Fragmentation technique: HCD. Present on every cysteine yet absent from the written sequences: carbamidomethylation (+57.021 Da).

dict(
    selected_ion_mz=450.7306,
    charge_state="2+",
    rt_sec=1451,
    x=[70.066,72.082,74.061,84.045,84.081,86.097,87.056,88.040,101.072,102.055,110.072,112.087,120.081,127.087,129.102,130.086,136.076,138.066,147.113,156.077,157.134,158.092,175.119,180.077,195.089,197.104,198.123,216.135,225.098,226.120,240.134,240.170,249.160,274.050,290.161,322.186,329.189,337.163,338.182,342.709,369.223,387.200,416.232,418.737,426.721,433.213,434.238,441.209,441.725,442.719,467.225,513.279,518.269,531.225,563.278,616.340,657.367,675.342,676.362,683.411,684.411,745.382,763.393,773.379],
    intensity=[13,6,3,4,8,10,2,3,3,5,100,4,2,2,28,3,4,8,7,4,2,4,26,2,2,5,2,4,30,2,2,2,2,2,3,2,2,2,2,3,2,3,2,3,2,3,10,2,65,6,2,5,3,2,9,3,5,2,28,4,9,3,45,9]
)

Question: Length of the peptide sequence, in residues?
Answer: Residues: 8.

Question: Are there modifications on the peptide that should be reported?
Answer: None.

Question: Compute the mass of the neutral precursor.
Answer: Subtract 1.00728 from the m/z and multiply the result by 2: 899.447 Da.

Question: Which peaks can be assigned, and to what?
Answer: y1 +R = 175.12 | y4 +SAT = 434.24 | y5 +E = 563.28 | y6 +L = 676.36 | y7 +S = 763.39 | b2 +HS = 225.10 | b3 +L = 338.18 | b4 +E = 467.23 | y1-NH3 = 158.09 | y7-H2O = 745.38 | a2 = 197.10 | precursor-H2O^2+ = 441.73 | Imm-T = 74.06 | Imm-E-H2O = 84.05 | Imm-L/I = 86.10 | Imm-E = 102.06 | Imm-H = 110.07 | Imm-R-NH3 = 112.09

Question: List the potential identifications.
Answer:
#1 HSLESATR (prob. 98%)

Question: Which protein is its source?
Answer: RNA polymerase II-associated protein 1 (RPAP1, Q9BWH6), residues 575 to 582.

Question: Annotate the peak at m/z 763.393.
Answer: At m/z 763.393: y7, corresponding to the last 7 residues (SLESATR), charge 1+.

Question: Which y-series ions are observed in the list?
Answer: y1, y4, y5, y6 and y7.